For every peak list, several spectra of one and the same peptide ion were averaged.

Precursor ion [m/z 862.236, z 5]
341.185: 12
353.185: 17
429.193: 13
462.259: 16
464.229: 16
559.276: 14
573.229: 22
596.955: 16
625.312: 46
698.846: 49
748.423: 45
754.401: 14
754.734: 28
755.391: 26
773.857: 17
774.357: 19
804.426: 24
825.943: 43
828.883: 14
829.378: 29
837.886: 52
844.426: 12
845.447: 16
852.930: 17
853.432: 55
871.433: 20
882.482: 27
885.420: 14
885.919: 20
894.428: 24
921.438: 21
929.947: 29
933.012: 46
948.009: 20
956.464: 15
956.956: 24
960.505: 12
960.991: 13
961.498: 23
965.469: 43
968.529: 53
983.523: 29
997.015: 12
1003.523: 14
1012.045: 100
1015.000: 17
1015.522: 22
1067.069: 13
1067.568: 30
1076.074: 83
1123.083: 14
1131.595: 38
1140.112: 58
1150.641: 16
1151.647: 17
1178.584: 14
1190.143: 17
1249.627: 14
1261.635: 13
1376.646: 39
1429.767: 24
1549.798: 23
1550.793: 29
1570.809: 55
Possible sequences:
* QYHPDKFASGSQAEQLAAVQQSATINQAWQTLRHPLMR (90%)
Modified residues: none; Calculated mass: 4306.1454 Da
Labelled peaks:
internal-PDK	341.185
b(3)	429.193
b(14)++	773.857
b(14)++ iso1	774.357
y(13)++	825.943
b(15)-H2O++	828.883
b(15)-NH3++	829.378
b(15)++	837.886
y(14)++	882.482
b(16)-H2O++	885.420
b(16)-NH3++	885.919
b(16)++	894.428
b(17)-NH3++	921.438
b(17)++	929.947
y(15)++	933.012
b(18)-H2O++	956.464
b(18)-NH3++	956.956
b(18)++	965.469
y(16)++	968.529
y(17)-NH3++	1003.523
y(17)++	1012.045
b(19)++	1015.000
y(18)-H2O++	1067.069
y(18)-NH3++	1067.568
y(18)++	1076.074
y(19)-NH3++	1131.595
y(19)++	1140.112
y(9)	1151.647

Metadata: Source organism: Escherichia coli. Fragmented by HCD.